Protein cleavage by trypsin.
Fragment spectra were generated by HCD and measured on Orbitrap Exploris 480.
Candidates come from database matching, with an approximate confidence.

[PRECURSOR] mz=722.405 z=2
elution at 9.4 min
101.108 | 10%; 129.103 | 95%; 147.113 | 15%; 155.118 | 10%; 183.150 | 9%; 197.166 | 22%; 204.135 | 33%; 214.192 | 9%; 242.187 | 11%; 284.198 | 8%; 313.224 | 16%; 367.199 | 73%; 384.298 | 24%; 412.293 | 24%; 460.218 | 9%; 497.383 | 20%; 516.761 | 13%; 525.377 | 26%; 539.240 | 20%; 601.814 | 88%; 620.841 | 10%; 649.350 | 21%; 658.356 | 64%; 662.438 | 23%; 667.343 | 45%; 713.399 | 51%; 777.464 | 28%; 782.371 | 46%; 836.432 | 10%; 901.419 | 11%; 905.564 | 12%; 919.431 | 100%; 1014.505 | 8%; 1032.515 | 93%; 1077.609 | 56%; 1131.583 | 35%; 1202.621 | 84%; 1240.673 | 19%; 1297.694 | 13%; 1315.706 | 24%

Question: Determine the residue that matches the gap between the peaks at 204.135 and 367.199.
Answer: Between the peaks lies a gap of 163.064, matching tyrosine (Y), for which the residue mass is 163.063.

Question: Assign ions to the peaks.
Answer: 919.43 (y8), 129.10 (y1-18), 1032.52 (y9), 601.81 (y11^2+), 1202.62 (y11), 367.20 (y3), 658.36 (y12^2+), 1077.61 (b10), 713.40 (precursor-18^2+), 782.37 (y7), 667.34 (y6), 1131.58 (y10), 204.14 (y2), 777.46 (b7), 525.38 (b5), 412.29 (b4), 384.30 (a4), 1315.71 (y12), 662.44 (b6), 649.35 (b12^2+), 497.38 (a5), 1240.67 (b11), 313.22 (b3), 147.11 (y1), 1297.69 (b12), 516.76 (y9^2+), 905.56 (b8), 242.19 (b2), 901.42 (y8-18), 101.11 (a1), 620.84 (b11^2+), 214.19 (a2), 460.22 (y8^2+), 284.20 (internal IAV), 1014.51 (y9-18)

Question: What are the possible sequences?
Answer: KIAVLHDKGDYGK - high, 99%

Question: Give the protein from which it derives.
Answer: High-affinity branched chain amino acid ABC transporter, periplasmic branched chain amino acid-binding protein (DVU_0547, Q72EN0, Nitratidesulfovibrio vulgaris), residues 166 to 178.

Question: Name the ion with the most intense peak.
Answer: m/z 919.431 is y8: the last 8 residues (HDKGDYGK), charge 1+.

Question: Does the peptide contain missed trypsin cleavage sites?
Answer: 2 left uncut: after K1 and K8.

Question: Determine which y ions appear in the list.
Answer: y1, y2, y3, y6, y7, y8, y9, y10, y11 and y12.